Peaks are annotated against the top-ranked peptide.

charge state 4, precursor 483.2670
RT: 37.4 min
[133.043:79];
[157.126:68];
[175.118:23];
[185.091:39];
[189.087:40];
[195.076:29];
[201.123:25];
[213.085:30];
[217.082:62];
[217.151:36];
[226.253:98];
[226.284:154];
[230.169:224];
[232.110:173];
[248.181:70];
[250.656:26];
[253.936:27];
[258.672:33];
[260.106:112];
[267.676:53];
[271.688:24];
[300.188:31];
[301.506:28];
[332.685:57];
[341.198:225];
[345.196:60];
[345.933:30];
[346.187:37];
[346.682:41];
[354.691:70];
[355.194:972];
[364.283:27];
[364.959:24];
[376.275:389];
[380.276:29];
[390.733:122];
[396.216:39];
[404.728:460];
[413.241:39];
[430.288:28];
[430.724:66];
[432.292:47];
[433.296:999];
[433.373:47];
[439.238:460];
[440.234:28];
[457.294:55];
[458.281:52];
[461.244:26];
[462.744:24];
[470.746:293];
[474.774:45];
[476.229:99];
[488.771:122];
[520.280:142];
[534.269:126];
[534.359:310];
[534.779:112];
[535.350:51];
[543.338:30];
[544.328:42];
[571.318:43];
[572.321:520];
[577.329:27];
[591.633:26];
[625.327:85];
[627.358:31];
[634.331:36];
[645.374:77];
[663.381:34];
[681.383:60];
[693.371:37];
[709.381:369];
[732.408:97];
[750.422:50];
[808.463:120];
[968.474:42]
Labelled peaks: [(376.275, "y1 +K[+229.1629]"), (433.296, "y2 +G"), (217.151, "y2^2"), (267.676, "y3^2 +T"), (663.381, "y4 +E"), (750.422, "y5 +S"), (345.196, "b1 +[+229.1629]-D"), (458.281, "b2 +L"), (572.321, "b3 +N"), (709.381, "b4 +H"), (355.194, "b4^2"), (404.728, "b5^2 +V"), (968.474, "b6 +C[+57.0215]"), (634.331, "b9^2 +VIS"), (258.672, "y3-H2O^2"), (645.374, "y4-H2O"), (732.408, "y5-H2O"), (346.187, "b4-H2O^2"), (346.682, "b4-NH3^2"), (396.216, "b5-NH3^2"), (476.229, "b6-NH3^2"), (625.327, "b9-H2O^2"), (430.288, "a2"), (544.328, "a3"), (681.383, "a4"), (189.087, "SE-CO internal"), (201.123, "IS internal"), (217.082, "SE internal"), (232.110, "VC[+57.0215]-CO internal"), (260.106, "VC[+57.0215] internal"), (133.043, "immonium C(cam)"), (230.169, "whole tag")]
Proposed sequence: [+229.1629]-DLNHVC[+57.0215]VISETGK[+229.1629] (near certain)
Modified residues: a TMT 6/10/11-plex tag on the N-terminus, carbamidomethylation on C6 and a TMT 6/10/11-plex tag on K13
Monoisotopic mass: 1929.0395 Da
Error: -0.3 ppm
Intensity explained: 61%
From protein: Hypoxanthine-guanine phosphoribosyltransferase (HPRT1, P00492)
Protein's organism: Homo sapiens
Precursor neutral mass: 1929.039 Da
Stretches of unproven order: V7-I8

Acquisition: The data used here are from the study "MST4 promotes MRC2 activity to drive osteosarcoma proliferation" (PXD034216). Species of origin: Homo sapiens. Conditions of this sample: strain: SaOS-2; material: osteosarcoma cells; tmt mix: MST4 overexpression and empty vector control, three replicates each. Cleaved with trypsin. The instrument was Orbitrap Fusion, and the fragmentation method was HCD.